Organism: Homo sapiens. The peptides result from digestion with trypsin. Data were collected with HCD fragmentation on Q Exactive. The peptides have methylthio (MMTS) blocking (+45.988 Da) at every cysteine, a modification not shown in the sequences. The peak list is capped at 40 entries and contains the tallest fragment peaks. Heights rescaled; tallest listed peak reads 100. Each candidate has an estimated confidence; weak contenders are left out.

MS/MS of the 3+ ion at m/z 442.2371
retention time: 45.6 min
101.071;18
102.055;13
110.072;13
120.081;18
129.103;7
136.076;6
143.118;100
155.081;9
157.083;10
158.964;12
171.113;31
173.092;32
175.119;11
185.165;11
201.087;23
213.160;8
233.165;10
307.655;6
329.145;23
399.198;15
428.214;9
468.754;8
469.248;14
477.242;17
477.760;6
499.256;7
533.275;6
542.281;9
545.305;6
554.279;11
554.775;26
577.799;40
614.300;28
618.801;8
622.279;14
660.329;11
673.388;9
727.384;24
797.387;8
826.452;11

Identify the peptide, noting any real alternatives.
1) AVAEQVLHSQSR 99%

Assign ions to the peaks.
mz,ion
143.12,a2
577.80,y10^2
173.09,int. AE-CO
171.11,b2
614.30,y5
727.38,y6
329.15,int. AEQ
201.09,int. AE
101.07,imm Q
477.24,y4
469.25,y8-NH3^2
102.06,imm E
110.07,imm H
826.45,y7
175.12,y1
185.17,int. VL-CO
428.21,int. VAEQ
542.28,y9^2
468.75,y8-H2O^2
213.16,int. VL
499.26,b5
477.76,y8^2
533.28,y9-H2O^2
307.66,y5^2

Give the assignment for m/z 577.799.
m/z: 577.799 | Ion: y10^2 | Description: the last 10 residues (AEQVLHSQSR), charge 2+